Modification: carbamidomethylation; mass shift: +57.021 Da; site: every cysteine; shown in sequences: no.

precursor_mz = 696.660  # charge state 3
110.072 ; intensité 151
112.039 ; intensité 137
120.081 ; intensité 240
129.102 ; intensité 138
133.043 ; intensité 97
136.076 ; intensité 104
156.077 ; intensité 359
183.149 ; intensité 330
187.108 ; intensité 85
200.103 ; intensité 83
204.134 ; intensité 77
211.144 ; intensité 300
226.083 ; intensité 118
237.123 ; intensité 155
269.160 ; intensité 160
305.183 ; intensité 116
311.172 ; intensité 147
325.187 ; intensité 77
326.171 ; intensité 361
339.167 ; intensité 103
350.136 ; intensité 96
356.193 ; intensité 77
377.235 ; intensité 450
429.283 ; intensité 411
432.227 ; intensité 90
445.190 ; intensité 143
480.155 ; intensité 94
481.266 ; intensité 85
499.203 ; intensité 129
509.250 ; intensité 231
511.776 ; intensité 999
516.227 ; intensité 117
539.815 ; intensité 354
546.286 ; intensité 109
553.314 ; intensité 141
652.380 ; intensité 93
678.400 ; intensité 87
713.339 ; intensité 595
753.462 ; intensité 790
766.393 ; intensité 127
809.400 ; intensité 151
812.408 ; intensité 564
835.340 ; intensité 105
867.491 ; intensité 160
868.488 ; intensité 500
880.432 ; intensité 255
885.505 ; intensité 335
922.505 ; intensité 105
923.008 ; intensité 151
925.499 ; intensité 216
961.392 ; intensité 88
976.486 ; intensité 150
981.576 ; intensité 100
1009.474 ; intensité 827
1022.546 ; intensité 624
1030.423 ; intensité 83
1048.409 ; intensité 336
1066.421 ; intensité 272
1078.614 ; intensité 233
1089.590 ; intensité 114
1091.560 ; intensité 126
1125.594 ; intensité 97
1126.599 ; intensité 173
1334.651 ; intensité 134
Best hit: QAGVCFGDSGSPLVCNGLIH, 0.99
Mods: only the fixed ones
Molecular formula: C88H138N26O29S2
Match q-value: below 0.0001
Source protein: Neutrophil elastase (ELANE, P08246)
Position in protein: 194-213
Observed mass: 2086.958 Da
Peptide ends: one end was not made by the enzyme
Stretches of unproven order: Q1-A2, G3-V4, F6-D8, S9-S11, N16-L18
Peak identities:
110.072 ; intensité 151 <immonium H>
112.039 ; intensité 137 <?>
120.081 ; intensité 240 <immonium F>
129.102 ; intensité 138 <?>
133.043 ; intensité 97 <immonium C(cam)>
136.076 ; intensité 104 <?>
156.077 ; intensité 359 <y1>
183.149 ; intensité 330 <?>
187.108 ; intensité 85 <?>
200.103 ; intensité 83 <b2>
204.134 ; intensité 77 <?>
211.144 ; intensité 300 <?>
226.083 ; intensité 118 <?>
237.123 ; intensité 155 <?>
269.160 ; intensité 160 <y2>
305.183 ; intensité 116 <?>
311.172 ; intensité 147 <?>
325.187 ; intensité 77 <?>
326.171 ; intensité 361 <?>
339.167 ; intensité 103 <b4-NH3>
350.136 ; intensité 96 <?>
356.193 ; intensité 77 <b4>
377.235 ; intensité 450 <?>
429.283 ; intensité 411 <?>
432.227 ; intensité 90 <?>
445.190 ; intensité 143 <internal CNGL>
480.155 ; intensité 94 <internal CFGD>
481.266 ; intensité 85 <?>
499.203 ; intensité 129 <b5-NH3>
509.250 ; intensité 231 <?>
511.776 ; intensité 999 <y9 2+>
516.227 ; intensité 117 <b5>
539.815 ; intensité 354 <?>
546.286 ; intensité 109 <y10-H2O 2+>
553.314 ; intensité 141 <y5>
652.380 ; intensité 93 <?>
678.400 ; intensité 87 <?>
713.339 ; intensité 595 <y6>
753.462 ; intensité 790 <?>
766.393 ; intensité 127 <?>
809.400 ; intensité 151 <?>
812.408 ; intensité 564 <y7>
835.340 ; intensité 105 <b8>
867.491 ; intensité 160 <?>
868.488 ; intensité 500 <?>
880.432 ; intensité 255 <?>
885.505 ; intensité 335 <?>
922.505 ; intensité 105 <?>
923.008 ; intensité 151 <?>
925.499 ; intensité 216 <y8>
961.392 ; intensité 88 <b10-H2O>
976.486 ; intensité 150 <?>
981.576 ; intensité 100 <?>
1009.474 ; intensité 827 <?>
1022.546 ; intensité 624 <y9>
1030.423 ; intensité 83 <?>
1048.409 ; intensité 336 <b11-H2O>
1066.421 ; intensité 272 <b11>
1078.614 ; intensité 233 <?>
1089.590 ; intensité 114 <?>
1091.560 ; intensité 126 <y10-H2O>
1125.594 ; intensité 97 <?>
1126.599 ; intensité 173 <?>
1334.651 ; intensité 134 <?>

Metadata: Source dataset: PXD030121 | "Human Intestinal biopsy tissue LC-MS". Species of origin: Homo sapiens. Sample details: material: colon biopsy tissue; clinical group: severe ulcerative colitis; treatment: none (no infliximab history). Protease for the digest: trypsin. The peptide ions were fragmented by HCD; the mass spectrometer was Orbitrap Exploris 480.